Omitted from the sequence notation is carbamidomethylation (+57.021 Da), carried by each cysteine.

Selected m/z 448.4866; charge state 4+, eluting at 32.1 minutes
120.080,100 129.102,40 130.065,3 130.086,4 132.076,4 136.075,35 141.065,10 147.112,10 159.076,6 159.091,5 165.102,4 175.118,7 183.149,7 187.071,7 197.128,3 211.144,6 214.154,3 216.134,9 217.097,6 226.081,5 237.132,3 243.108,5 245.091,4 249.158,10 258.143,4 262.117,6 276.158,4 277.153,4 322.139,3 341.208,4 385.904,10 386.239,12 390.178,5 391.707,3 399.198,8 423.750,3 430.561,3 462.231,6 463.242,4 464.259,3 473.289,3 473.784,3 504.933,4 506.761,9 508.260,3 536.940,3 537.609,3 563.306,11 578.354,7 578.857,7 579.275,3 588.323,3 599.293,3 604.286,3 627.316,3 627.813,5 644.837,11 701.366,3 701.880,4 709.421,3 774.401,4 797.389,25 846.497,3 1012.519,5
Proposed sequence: FNQIYLSKPTHWEK (prob. 99%)
Mods: none; Molecular formula: C85H123N21O22; Theoretical neutral mass: 1789.9152 Da; Error: +1.2 ppm; Intensity explained: 65%; Backbone bonds with an ion: 11 of 13; Source protein: DNA-directed RNA polymerase II subunit RPB2 (rpb-2, Q10578); Position in protein: 95-108; Species: Caenorhabditis elegans; Precursor neutral mass: 1789.917 Da; Residues whose order the peaks leave open: F1-N2, P9-T10
Ions assigned: y1 at 147.112, y2 at 276.158, y3 at 462.231, y4 at 599.293, y6 at 797.389, y6++ at 399.198, y7++ at 463.242, y8 at 1012.519, y8++ at 506.761, y9++ at 563.306, y10++ at 644.837, b2 at 262.117, b3 at 390.178, y1-H2O at 129.102, y1-NH3 at 130.086, y2-H2O at 258.143, b2-NH3 at 245.091, internal SK at 216.134, internal NQ at 243.108, internal IY-CO at 249.158, internal IY at 277.153, internal KPTH at 464.259, imm. F at 120.080, imm. Y at 136.075, imm. W at 159.091

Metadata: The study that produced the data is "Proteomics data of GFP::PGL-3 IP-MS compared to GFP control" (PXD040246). The sample was prepared from Caenorhabditis elegans. Experimental condition: material: embryos; treatment: heat stress (26 °C); extract: GFP-Trap immunoprecipitation. Protein cleavage by trypsin. Fragmentation was carried out by HCD, with Orbitrap Exploris 480 as the instrument.